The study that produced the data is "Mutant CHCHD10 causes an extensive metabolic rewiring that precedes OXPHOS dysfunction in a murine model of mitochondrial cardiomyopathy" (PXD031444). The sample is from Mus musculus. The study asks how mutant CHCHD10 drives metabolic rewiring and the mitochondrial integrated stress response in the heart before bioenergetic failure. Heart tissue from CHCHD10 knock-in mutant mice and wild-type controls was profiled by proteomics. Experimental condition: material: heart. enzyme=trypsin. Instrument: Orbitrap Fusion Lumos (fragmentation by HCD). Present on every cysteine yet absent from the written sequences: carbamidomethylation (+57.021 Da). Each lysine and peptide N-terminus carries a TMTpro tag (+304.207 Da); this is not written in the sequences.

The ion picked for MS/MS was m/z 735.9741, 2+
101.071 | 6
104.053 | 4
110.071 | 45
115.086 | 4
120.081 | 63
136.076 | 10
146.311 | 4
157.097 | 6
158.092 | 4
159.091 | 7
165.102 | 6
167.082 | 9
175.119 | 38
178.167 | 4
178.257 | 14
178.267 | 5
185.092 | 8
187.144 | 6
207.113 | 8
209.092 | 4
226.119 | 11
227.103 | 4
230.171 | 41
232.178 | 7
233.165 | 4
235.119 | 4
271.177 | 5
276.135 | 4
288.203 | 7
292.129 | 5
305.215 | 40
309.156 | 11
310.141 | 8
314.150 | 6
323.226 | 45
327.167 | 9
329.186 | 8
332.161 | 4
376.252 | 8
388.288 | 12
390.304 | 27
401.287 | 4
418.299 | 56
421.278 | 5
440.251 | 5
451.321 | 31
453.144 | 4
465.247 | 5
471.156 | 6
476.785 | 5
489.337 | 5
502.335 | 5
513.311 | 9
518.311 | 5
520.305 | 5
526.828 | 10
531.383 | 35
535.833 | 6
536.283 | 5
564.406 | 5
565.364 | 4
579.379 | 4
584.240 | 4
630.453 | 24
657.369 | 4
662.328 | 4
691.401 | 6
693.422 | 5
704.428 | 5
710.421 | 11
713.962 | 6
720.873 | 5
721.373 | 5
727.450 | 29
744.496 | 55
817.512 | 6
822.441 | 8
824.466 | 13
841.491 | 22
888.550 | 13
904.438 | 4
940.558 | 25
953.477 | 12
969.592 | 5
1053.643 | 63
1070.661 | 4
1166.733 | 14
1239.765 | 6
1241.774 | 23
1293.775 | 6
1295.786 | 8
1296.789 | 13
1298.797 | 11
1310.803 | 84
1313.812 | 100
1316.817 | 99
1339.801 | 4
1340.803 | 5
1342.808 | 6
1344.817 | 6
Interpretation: IIVNPQTILR
Conf.: 99%
Runners-up: none
Theoretical neutral mass: 1469.9254 Da
Precursor mass error: +5.6 ppm
Bonds covered: 8 of 9
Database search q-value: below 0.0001
Source protein: Large ribosomal subunit protein bL21m (Mrpl21, Q9D1N9)
Position in protein: 189-198
Order not shown by the fragments: P5-Q6
Ion assignments:
imm Q	101.071
y1-NH3	158.092
y1	175.119
y2-NH3	271.177
y2	288.203
whole tag	305.215
internal PQT-H2O	309.156
internal PQT	327.167
a1	390.304
y3	401.287
b1	418.299
internal PQTI	440.251
y4	502.335
b2	531.383
b3	630.453
y6-NH3	710.421
y6	727.450
b4	744.496
y7-NH3	824.466
y7	841.491
y8	940.558
y9	1053.643
b7	1070.661